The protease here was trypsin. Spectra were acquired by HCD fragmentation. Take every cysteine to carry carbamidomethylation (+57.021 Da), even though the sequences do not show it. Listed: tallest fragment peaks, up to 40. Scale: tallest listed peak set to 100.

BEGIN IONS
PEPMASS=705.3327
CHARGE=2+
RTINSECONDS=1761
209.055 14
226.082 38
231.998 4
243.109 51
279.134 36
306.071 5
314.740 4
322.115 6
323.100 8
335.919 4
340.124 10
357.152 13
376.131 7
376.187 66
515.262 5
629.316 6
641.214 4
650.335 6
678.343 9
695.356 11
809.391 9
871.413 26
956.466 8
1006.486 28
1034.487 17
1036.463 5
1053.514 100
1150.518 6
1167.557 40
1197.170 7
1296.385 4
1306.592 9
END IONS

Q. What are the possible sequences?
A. NQNPFNRYPPY (99%)

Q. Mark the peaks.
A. 1053.514: y8 | 376.187: y3 | 243.109: b2 | 1167.557: y9 | 226.082: b2-NH3 | 279.134: y2 | 1006.486: a8 | 871.413: b7 | 1034.487: b8 | 357.152: b3 | 695.356: y5 | 340.124: b3-NH3 | 809.391: y6 | 956.466: y7

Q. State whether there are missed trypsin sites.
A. After R7; 1 in total.